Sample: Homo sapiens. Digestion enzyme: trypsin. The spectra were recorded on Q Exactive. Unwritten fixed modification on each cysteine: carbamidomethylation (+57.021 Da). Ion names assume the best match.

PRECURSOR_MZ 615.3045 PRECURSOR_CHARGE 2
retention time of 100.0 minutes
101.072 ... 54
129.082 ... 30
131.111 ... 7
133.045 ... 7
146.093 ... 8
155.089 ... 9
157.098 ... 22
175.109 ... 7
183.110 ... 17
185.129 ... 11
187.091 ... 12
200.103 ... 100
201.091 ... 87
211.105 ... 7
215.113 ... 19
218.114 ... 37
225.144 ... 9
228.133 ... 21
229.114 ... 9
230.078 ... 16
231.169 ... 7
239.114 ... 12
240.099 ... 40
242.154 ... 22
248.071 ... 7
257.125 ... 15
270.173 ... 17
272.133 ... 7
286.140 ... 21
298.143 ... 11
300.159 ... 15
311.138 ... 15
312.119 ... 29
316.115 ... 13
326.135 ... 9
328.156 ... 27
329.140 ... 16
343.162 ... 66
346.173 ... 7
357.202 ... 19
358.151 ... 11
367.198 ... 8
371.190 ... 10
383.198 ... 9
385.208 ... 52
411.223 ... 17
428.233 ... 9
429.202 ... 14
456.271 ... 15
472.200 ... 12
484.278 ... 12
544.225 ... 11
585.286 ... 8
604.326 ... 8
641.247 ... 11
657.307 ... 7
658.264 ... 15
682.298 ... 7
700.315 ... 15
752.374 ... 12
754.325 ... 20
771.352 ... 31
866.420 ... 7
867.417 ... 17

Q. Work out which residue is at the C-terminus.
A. A = alanine.

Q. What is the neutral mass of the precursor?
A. 1228.594 Da. Working: subtract the proton mass 1.00728 from the m/z, then multiply by 2.

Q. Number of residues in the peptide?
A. It has 11 residues.

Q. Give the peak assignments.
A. 200.103 -> y_2-H2O+; 343.162 -> b_3+; 101.072 -> immonium Q; 218.114 -> y_2+; 771.352 -> b_7+; 228.133 -> b_2+; 754.325 -> b_7-NH3+; 867.417 -> b_8-NH3+; 700.315 -> b_6+; 316.115 -> EDA internal; 472.200 -> NDLE internal; 326.135 -> b_3-NH3+; 585.286 -> b_5+; 346.173 -> y_3+; 211.105 -> b_2-NH3+; 866.420 -> b_8-H2O+; 682.298 -> b_6-H2O+

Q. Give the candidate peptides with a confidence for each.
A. {"LNDLEDALQQA": "very high, 99%"}